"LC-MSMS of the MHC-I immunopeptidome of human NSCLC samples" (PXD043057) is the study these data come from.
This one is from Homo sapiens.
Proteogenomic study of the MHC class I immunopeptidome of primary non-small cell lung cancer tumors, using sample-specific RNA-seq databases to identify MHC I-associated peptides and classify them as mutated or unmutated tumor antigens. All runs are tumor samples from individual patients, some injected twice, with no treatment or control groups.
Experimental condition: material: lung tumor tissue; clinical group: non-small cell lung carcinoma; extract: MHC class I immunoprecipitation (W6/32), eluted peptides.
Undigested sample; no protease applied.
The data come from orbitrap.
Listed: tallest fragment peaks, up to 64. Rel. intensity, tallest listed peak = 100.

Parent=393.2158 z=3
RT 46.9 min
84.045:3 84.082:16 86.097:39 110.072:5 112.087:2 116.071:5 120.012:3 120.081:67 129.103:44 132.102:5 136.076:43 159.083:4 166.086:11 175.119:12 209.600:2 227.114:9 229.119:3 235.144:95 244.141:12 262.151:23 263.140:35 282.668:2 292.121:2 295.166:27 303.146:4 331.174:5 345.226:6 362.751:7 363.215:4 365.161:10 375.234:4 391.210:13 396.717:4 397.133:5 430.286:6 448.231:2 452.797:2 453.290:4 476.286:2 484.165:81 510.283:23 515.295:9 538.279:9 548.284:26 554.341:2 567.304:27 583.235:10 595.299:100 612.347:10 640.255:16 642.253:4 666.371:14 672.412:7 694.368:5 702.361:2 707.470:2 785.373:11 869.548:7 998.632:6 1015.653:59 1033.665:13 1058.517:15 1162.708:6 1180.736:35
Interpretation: YRLDPGTISR
Match confidence: firm
Elemental formula: C51H84N16O16
Calculated monoisotopic mass: 1176.6251 Da
Share of listed intensity explained: 18%
Backbone bonds with an ion: 5 of 9
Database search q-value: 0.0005
Observed mass: 1176.626 Da
Order not fixed by the main ion series: Y1-D4, P5-G6
Peak annotations: Imm-L/I (86.097) | Imm-R-17 (112.087) | Imm-Y (136.076) | y1 (175.119) | y2-18 (244.141) | y2 (262.151) | b2-17 (303.146) | y3 (375.234) | y4 (476.286) | y5-18 (515.295) | b4 (548.284) | y6-18 (612.347) | b6 (702.361)